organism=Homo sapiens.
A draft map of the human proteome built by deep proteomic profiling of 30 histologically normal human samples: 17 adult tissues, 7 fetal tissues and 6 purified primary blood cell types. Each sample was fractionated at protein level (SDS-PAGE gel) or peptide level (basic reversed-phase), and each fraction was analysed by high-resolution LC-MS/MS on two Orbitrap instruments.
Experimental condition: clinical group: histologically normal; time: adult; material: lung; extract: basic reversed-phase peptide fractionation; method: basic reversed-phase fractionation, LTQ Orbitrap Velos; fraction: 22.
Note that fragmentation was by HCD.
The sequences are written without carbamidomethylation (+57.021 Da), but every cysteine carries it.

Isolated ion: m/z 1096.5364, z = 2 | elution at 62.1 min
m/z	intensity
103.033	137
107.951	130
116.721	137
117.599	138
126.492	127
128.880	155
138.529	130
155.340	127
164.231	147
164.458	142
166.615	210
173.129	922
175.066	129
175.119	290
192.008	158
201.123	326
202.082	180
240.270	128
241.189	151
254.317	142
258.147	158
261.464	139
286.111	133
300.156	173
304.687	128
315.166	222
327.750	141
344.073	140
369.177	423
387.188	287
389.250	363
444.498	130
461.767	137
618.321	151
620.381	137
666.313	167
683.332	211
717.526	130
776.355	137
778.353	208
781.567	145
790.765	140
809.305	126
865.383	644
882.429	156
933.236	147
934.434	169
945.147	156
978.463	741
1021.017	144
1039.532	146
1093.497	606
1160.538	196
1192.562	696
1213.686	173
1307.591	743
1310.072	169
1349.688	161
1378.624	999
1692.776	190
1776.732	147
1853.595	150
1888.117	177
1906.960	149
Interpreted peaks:
ion	m/z
y1	175.119
y3	389.250
y5	618.321
y6	778.353
y7	865.383
y8	978.463
y9	1093.497
y10	1192.562
y11	1307.591
y12	1378.624
y15	1692.776
b2	201.123
b4	387.188
b4-H2O	369.177
b7-H2O	683.332
a2	173.129
SN internal	202.082
GLS internal	258.147
LEG internal	300.156
LSN internal	315.166
First choice: SLEGLSNLADVDLSCNDLTR (0.99)
Mods: only the fixed ones
Mass error: +7.1 ppm
Matched intensity: 57%
From protein: Protein flightless-1 homolog (FLII, Q13045)
Neutral mass: 2191.058 Da
Order taken from the database: S1-L2, E3-G4, S6-L8, N16-D17, L18-T19